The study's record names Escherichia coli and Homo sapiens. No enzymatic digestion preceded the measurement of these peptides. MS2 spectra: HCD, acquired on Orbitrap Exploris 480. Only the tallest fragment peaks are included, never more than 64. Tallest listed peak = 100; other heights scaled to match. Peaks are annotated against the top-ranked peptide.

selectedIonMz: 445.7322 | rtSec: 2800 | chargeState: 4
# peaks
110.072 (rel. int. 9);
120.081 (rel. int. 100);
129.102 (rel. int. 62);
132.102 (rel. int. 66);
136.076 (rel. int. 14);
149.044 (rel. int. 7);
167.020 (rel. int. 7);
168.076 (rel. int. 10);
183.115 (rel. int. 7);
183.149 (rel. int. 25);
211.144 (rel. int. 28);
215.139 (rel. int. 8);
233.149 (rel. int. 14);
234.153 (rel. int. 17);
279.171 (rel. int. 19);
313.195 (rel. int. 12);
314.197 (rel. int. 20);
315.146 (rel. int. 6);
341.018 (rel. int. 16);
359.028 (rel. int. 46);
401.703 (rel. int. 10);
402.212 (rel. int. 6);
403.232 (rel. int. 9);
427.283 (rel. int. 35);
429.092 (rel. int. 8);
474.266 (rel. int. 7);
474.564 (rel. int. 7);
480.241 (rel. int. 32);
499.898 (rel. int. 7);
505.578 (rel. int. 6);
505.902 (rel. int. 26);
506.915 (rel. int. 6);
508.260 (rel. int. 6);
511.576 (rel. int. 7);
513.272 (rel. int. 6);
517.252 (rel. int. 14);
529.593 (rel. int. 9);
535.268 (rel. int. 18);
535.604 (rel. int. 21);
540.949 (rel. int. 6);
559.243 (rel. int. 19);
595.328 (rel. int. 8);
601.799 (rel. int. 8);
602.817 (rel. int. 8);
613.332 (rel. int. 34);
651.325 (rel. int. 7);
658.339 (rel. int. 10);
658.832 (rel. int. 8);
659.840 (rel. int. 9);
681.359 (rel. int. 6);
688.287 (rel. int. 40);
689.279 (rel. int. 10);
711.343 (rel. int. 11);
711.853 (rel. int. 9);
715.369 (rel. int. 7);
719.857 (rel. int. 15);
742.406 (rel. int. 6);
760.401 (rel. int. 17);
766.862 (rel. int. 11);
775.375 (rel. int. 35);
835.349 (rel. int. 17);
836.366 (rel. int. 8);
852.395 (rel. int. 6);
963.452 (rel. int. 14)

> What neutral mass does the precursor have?
1778.900 Da, the result of (m/z minus 1.00728) times 4.

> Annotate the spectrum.
132.102 is y1 +I | 559.243 is b5 | 688.287 is b6 +E | 835.349 is b7 +F | 963.452 is b8 +K | 602.817 is b10²⁺ +KL | 402.212 is b10³⁺ | 659.840 is b11²⁺ +N | 711.343 is b12²⁺ +C | 474.564 is b12³⁺ | 775.375 is b13²⁺ +Q | 517.252 is b13³⁺ | 651.325 is b11-NH3²⁺ | 766.862 is b13-NH3²⁺ | 120.081 is imm. F

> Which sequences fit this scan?
SDRAEEFKKLNCQVI (confident, 99%)